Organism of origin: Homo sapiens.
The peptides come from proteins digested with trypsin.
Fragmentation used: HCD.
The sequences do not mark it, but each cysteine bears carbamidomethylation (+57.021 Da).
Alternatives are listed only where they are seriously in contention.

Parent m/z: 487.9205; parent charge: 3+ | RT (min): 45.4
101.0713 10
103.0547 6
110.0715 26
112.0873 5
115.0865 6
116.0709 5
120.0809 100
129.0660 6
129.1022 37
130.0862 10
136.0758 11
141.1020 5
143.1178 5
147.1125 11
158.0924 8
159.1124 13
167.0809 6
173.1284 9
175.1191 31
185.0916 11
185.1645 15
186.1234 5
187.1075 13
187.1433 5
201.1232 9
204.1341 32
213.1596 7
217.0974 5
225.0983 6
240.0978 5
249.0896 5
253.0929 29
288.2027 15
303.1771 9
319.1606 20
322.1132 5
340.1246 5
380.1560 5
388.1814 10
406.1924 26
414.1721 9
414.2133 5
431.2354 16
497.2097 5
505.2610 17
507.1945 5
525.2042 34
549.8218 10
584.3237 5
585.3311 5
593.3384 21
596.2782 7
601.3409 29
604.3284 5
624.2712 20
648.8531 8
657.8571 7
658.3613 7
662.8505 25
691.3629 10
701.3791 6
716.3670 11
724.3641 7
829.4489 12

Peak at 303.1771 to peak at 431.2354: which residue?
The gap comes to 128.0583. The residue that fits is glutamine (Q), residue mass 128.0586.

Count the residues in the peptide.
Residue count: 12.

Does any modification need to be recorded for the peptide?
Yes, oxidation on M1.

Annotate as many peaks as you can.
ion	m/z
y1	175.12
y2	303.18
y3	431.24
y5	601.34
y6	716.37
y7	829.45
y9^2	549.82
y10^2	593.34
y11^2	657.86
y1-NH3	158.09
y3-NH3	414.21
y11-H2O^2	648.85
a2	249.09
immonium Q	101.07
immonium R-NH3	112.09
y11^2+i	658.36

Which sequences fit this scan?
M[Oxidation]ESLRLDGLQQR (0.99)

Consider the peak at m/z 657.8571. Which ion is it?
m/z 657.8571 is assigned as y11^2, that is, the last 11 residues (ESLRLDGLQQR), charge 2+.

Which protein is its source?
Protein Niban 2 (NIBAN2, Q96TA1), residues 409 to 420.

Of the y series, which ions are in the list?
y1, y2, y3, y5, y6, y7, y9, y10 and y11.